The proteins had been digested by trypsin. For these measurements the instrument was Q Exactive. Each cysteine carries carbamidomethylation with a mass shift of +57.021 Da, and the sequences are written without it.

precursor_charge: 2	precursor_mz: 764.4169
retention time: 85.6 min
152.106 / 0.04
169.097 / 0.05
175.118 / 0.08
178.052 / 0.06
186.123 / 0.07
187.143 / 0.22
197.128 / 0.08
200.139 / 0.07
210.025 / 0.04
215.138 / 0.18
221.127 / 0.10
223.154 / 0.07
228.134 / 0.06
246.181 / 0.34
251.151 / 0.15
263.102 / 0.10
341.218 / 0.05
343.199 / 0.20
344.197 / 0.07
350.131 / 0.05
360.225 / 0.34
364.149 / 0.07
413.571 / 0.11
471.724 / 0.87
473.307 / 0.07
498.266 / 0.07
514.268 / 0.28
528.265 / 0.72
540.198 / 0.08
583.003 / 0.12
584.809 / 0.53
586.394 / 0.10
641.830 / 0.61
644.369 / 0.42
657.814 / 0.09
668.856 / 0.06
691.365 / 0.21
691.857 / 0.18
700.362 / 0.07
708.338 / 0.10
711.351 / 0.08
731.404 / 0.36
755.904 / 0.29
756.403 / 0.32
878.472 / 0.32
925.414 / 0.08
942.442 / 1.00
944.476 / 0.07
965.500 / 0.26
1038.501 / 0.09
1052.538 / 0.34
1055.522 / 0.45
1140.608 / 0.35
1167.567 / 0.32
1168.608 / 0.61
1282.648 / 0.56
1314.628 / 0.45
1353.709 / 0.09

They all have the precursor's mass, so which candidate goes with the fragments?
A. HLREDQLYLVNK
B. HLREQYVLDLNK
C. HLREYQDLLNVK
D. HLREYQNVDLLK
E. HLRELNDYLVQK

Select C (HLREYQDLLNVK). Ion types: b and y; matched: 8 for A, 2 for B, 14 for C, 2 for D and 2 for E.

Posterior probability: 0.99
Fragment matches: y2 246.181, y3 360.225, y4 473.307, y5 586.394, b2 251.151, b7 942.442, b7^2+ 471.724, b8 1055.522, b8^2+ 528.265, b9 1168.608, b9^2+ 584.809, b10 1282.648, b10^2+ 641.830, b11^2+ 691.365, y3-NH3 343.199, b7-NH3 925.414, b8-NH3 1038.501, a2 223.154, a9 1140.608, p-NH3^2+ 755.904, internal LN-CO 200.139, internal LN 228.134, internal LLN 341.218, p-NH3^2+ 13C 756.403
Further peaks fit a co-eluting peptide: LTFDSSFSPNTGKK/2 at m/z 764.89, with b2 215.138, y6 644.369, y7 731.404, y8 878.472, y9 965.500, y10 1052.538, y11 1167.567, y12 1314.628